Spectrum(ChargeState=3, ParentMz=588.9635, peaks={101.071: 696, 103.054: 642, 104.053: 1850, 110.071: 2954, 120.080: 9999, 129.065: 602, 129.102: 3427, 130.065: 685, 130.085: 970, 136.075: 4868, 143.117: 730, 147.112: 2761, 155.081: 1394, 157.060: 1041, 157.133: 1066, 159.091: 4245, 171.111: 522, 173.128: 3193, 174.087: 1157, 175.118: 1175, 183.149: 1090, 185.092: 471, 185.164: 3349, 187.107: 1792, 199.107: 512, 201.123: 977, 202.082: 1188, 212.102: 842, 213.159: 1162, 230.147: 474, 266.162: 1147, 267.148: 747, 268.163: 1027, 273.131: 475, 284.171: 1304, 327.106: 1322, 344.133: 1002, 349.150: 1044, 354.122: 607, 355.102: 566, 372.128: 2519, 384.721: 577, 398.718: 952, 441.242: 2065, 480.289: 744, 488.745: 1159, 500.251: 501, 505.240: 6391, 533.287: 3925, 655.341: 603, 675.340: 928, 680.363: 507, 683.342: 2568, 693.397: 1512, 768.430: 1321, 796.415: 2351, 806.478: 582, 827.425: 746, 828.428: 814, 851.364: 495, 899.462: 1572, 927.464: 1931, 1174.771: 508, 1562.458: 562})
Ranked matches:
* SDRPGGLLMYGIPNM[Oxidation]K [fairly high, 90%]
Chemical formula: C76H125N21O23S2
Matched intensity: 35%
Cleavages seen: 7 of 15
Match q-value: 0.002
Stretches of unproven order: S1-P4, G5-L7, G11-I12, P13-M15
Identified fragments: 147.11: y1 | 505.24: y4 | 675.34: y6 | 655.34: y12²⁺ | 683.34: b7 | 796.42: b8 | 398.72: b8²⁺ | 927.46: b9 | 129.10: y1-H2O | 130.09: y1-NH3 | 230.15: y2-CH4SO | 441.24: y4-CH4SO | 768.43: a8 | 212.10: int PGG | 268.16: int GIP | 104.05: imm(M) | 136.08: imm(Y)

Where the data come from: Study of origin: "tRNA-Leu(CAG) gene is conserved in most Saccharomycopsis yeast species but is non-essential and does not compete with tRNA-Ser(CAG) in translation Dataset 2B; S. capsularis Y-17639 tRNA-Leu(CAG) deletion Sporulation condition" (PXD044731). Sample organism: Saccharomycopsis capsularis. Recorded for this sample: strain: NRRL Y-17639; genotype: tRNA-Leu(CAG) deletion; material: cells; treatment: sporulation condition; medium: YM agar; time: 24 days at 25 °C. Digestion was done with trypsin. The instrument was Q Exactive. Note that fragments of known charge are reported as if singly charged.